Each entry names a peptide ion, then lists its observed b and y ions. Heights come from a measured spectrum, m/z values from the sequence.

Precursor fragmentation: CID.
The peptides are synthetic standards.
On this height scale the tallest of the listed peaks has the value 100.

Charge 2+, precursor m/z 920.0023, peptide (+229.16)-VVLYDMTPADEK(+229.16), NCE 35
819.481 ... 100.00 = b5
788.435 ... 91.02 = y5
1020.523 ... 75.00 = y7
505.318 ... 72.02 = y2
1051.570 ... 58.01 = b7
1334.686 ... 46.00 = b10
1298.614 ... 38.99 = y9
541.391 ... 37.99 = b3
1135.550 ... 35.01 = y8
428.307 ... 34.01 = b2
889.483 ... 33.01 = y6
1411.698 ... 28.00 = y10
376.276 ... 27.00 = y1
950.522 ... 26.00 = b6
704.454 ... 24.00 = b4
1510.766 ... 23.00 = y11
329.239 ... 22.00 = b1
620.345 ... 9.00 = y3
1463.729 ... 9.00 = b11
691.382 ... 7.00 = y4
1219.659 ... 5.00 = b9
706.352 ... 3.00 = y10²⁺
755.887 ... 2.00 = y11²⁺

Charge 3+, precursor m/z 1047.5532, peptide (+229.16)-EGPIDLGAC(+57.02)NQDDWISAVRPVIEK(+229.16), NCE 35
1200.631 ... 100.00 = y19²⁺
741.398 ... 68.99 = b5
763.966 ... 58.98 = y11²⁺
821.480 ... 35.01 = y12²⁺
1391.723 ... 25.00 = y23²⁺
1614.727 ... 22.00 = b13
814.524 ... 18.01 = y5
1164.068 ... 15.00 = b19²⁺
1000.044 ... 12.00 = y15²⁺
1144.089 ... 12.00 = y18²⁺
1258.144 ... 12.00 = y20²⁺
376.276 ... 11.00 = y1
854.482 ... 10.00 = b6
982.541 ... 10.00 = b8
1383.192 ... 10.00 = b23²⁺
1499.700 ... 10.00 = b12
626.371 ... 9.00 = b4
943.023 ... 8.00 = y14²⁺
1080.059 ... 8.00 = y16²⁺
1115.578 ... 8.00 = y17²⁺
1227.762 ... 8.00 = y9
359.213 ... 6.00 = b1
878.993 ... 6.00 = y13²⁺
911.504 ... 6.00 = b7
970.625 ... 6.00 = y6
1256.614 ... 6.00 = b10
1340.846 ... 6.00 = y10
1526.926 ... 6.00 = y11
618.402 ... 5.00 = y3
1142.571 ... 5.00 = b9
1363.213 ... 5.00 = y22²⁺
505.318 ... 4.00 = y2
614.385 ... 4.00 = y9²⁺
1140.730 ... 4.00 = y8
1318.671 ... 4.00 = b22²⁺
416.234 ... 3.00 = b2
717.471 ... 3.00 = y4
1069.693 ... 3.00 = y7
485.816 ... 2.00 = y6²⁺
535.350 ... 2.00 = y7²⁺
1314.686 ... 2.00 = y21²⁺
1641.953 ... 2.00 = y12
570.869 ... 1.00 = y8²⁺
670.927 ... 1.00 = y10²⁺

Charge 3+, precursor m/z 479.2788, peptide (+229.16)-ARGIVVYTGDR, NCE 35
631.359 ... 100.00 = b10²⁺
611.278 ... 26.00 = y5
175.119 ... 20.00 = y1
448.215 ... 16.00 = y4
457.308 ... 16.00 = b2
710.347 ... 15.00 = y6
413.279 ... 14.00 = b6²⁺
545.335 ... 11.00 = b8²⁺
573.845 ... 11.00 = b9²⁺
494.811 ... 10.00 = b7²⁺
363.745 ... 9.00 = b5²⁺
461.753 ... 7.00 = y8²⁺
314.211 ... 5.00 = b4²⁺
347.167 ... 5.00 = y3
229.158 ... 4.00 = b2²⁺
405.211 ... 4.00 = y7²⁺
726.482 ... 4.00 = b5
809.415 ... 4.00 = y7
825.551 ... 4.00 = b6
257.669 ... 3.00 = b3²⁺
290.146 ... 2.00 = y2
355.677 ... 2.00 = y6²⁺
568.315 ... 2.00 = y10²⁺
627.414 ... 2.00 = b4
306.143 ... 1.00 = y5²⁺
514.330 ... 1.00 = b3
979.521 ... 1.00 = y9
988.614 ... 1.00 = b7

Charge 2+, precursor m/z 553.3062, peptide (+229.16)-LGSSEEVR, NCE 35
832.425 ... 100.00 = b6
274.187 ... 73.00 = y2
703.382 ... 23.00 = b5
763.358 ... 17.00 = y7
931.493 ... 15.00 = b7
403.230 ... 13.00 = y3
175.119 ... 11.00 = y1
487.308 ... 11.00 = b3
532.273 ... 9.00 = y4
343.254 ... 8.00 = b1
400.276 ... 4.00 = b2
574.340 ... 4.00 = b4
619.305 ... 4.00 = y5
706.337 ... 3.00 = y6
310.156 ... 1.00 = y5²⁺

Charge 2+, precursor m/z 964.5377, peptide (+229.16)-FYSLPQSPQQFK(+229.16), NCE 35
1188.657 ... 100.00 = y8
740.418 ... 60.01 = b4
627.334 ... 36.01 = b3
876.514 ... 28.00 = y5
1052.561 ... 13.00 = b7
540.302 ... 11.00 = b2
1301.741 ... 10.00 = y9
1388.774 ... 10.00 = y10
1551.837 ... 8.00 = y11
1552.800 ... 8.00 = b11
376.276 ... 7.00 = y1
377.239 ... 7.00 = b1
523.344 ... 7.00 = y2
651.403 ... 6.00 = y3
694.890 ... 4.00 = y10²⁺
594.832 ... 2.00 = y8²⁺
779.461 ... 2.00 = y4
1091.605 ... 2.00 = y7
1277.673 ... 2.00 = b9
1405.731 ... 2.00 = b10
776.422 ... 1.00 = y11²⁺
837.471 ... 1.00 = b5

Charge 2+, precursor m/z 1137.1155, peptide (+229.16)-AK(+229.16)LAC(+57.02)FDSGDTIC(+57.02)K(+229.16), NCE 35
1264.712 ... 100.00 = b7
1009.519 ... 93.99 = y7
1523.793 ... 66.02 = b10
750.438 ... 52.00 = y4
987.015 ... 18.99 = y13²⁺
658.465 ... 17.00 = b2
1502.682 ... 16.00 = y11
751.844 ... 15.00 = y11²⁺
536.306 ... 14.00 = y2
1431.645 ... 14.00 = y10
842.586 ... 13.00 = b4
1615.766 ... 12.00 = y12
1737.925 ... 12.00 = b12
376.276 ... 11.00 = y1
771.549 ... 11.00 = b3
1271.614 ... 8.00 = y9
649.390 ... 7.00 = y3
812.924 ... 7.00 = b11²⁺
1002.617 ... 6.00 = b5
1897.955 ... 6.00 = b13
762.400 ... 5.00 = b10²⁺
1149.685 ... 5.00 = b6
922.487 ... 4.00 = y6
949.481 ... 4.00 = b13²⁺
1124.546 ... 4.00 = y8
1624.840 ... 4.00 = b11
632.860 ... 3.00 = b7²⁺
865.465 ... 3.00 = y5
1351.744 ... 3.00 = b8
505.263 ... 2.00 = y7²⁺
1408.766 ... 2.00 = b9
1973.024 ... 2.00 = y13
869.466 ... 1.00 = b12²⁺